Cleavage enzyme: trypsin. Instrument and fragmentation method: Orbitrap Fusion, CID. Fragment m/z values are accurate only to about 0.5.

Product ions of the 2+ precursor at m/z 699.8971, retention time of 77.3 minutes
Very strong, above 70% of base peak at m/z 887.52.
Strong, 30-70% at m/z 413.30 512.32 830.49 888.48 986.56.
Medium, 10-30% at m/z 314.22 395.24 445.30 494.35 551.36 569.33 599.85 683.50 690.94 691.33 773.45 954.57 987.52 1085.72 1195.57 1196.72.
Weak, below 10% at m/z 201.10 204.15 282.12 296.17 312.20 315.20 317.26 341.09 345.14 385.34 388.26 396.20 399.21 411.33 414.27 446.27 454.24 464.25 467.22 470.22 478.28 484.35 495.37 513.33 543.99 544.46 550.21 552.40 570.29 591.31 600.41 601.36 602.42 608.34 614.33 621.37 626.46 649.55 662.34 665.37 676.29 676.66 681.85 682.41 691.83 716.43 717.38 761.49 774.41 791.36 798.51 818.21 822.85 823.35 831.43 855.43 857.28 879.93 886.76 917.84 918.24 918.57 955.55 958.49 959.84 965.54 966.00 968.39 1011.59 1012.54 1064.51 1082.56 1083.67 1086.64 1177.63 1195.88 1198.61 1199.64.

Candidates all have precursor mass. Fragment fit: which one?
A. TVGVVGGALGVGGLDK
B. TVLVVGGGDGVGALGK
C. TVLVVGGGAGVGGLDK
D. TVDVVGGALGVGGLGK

Option: B; peptide: TVLVVGGGDGVGALGK. Matching the b and y ions to the spectrum gives 7 for A, 28 for B, 16 for C and 11 for D.

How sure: 99%
Ion assignments: 201.10: b2 | 204.15: y2 | 296.17: b3-H2O | 314.22: b3 | 317.26: y3 | 385.34: a4 | 388.26: y4 | 395.24: b4-H2O | 396.20: b4-H2O isotope | 413.30: b4 | 414.27: b4 isotope | 445.30: y5 | 446.27: y5 isotope | 484.35: a5 | 494.35: b5-H2O | 512.32: b5 | 513.33: b5 isotope | 544.46: y6 | 551.36: b6-H2O | 569.33: b6 | 570.29: b6 isotope | 599.85: y14++ | 601.36: y7 | 602.42: y7 isotope | 608.34: b7-H2O | 626.46: b7 | 665.37: b8-H2O | 683.50: b8 | 690.94: precursor-H2O++ | 716.43: y8 | 717.38: y8 isotope | 773.45: y9 | 774.41: y9 isotope | 798.51: b9 | 830.49: y10 | 831.43: y10 isotope | 855.43: b10 | 887.52: y11 | 888.48: y11 isotope | 954.57: b11 | 955.55: b11 isotope | 986.56: y12 | 987.52: y12 isotope | 1011.59: b12 | 1012.54: b12 isotope | 1064.51: b13-H2O | 1082.56: b13 | 1083.67: b13 isotope | 1085.72: y13 | 1086.64: y13 isotope | 1177.63: b14-H2O | 1195.57: b14